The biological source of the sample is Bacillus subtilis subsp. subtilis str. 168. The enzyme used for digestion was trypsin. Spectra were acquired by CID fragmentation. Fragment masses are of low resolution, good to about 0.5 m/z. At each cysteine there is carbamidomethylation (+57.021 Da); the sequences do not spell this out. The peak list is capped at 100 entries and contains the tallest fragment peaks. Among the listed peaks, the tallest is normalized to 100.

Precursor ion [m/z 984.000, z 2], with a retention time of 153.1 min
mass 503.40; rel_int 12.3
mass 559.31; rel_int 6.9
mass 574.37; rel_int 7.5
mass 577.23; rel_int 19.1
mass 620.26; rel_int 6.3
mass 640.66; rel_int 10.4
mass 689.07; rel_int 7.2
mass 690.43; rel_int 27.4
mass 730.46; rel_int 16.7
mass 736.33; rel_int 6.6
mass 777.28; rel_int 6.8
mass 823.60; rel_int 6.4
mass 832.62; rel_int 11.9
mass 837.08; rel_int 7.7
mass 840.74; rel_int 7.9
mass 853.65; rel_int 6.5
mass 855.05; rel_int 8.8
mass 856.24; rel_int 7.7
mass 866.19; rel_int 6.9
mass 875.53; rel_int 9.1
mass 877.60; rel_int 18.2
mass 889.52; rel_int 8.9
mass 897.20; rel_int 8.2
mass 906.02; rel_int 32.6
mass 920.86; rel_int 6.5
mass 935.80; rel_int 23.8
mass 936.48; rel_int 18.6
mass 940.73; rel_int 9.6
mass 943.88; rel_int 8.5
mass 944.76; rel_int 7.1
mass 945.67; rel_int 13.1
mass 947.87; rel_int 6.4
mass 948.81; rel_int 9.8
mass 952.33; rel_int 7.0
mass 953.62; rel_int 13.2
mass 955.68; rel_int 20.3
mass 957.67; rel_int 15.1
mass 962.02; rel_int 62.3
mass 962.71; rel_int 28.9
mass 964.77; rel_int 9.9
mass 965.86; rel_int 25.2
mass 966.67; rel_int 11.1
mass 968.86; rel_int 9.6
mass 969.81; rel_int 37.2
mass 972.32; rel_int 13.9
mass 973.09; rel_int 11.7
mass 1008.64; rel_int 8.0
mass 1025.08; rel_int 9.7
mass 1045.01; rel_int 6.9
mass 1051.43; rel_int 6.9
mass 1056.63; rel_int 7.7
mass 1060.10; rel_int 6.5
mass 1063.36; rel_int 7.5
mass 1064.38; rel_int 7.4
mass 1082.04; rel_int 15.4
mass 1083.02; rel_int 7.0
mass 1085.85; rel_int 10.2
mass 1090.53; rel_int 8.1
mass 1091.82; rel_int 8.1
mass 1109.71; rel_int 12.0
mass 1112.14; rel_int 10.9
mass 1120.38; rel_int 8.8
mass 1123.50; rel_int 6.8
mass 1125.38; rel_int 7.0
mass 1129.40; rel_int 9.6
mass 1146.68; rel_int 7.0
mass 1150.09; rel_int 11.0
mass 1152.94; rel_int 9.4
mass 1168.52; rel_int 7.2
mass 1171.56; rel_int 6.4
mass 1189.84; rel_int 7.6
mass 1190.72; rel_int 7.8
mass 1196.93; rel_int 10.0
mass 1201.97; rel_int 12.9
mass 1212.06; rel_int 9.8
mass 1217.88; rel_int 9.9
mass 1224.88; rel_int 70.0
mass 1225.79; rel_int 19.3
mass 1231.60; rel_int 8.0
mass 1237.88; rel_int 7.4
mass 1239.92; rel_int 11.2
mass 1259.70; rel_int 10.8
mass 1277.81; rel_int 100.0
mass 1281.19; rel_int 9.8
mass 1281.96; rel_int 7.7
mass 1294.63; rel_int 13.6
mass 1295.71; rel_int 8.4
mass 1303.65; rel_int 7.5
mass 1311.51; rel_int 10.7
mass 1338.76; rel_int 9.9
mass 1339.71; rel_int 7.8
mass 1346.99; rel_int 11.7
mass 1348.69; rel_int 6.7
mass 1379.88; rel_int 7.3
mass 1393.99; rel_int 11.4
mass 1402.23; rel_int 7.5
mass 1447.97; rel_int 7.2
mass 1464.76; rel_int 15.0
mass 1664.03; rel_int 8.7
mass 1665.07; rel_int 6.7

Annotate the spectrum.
{"503.40": "y4", "574.37": "y5", "730.46": "y7", "877.60": "y8", "1008.64": "y9", "1109.71": "y10", "1277.81": "y12", "1447.97": "y14", "1664.03": "y16", "832.62": "y16^2", "906.02": "y17^2", "577.23": "b5", "690.43": "b6", "1090.53": "b10", "1294.63": "b12", "1464.76": "b14", "1259.70": "y12-H2O", "559.31": "b5-H2O", "1295.71": "b12+i", "1665.07": "y16+i"}

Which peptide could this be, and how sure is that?
(carb)-IFSEGLPATMFGVADIQK
Chance of being right: 90%

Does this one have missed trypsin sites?
The peptide contains none.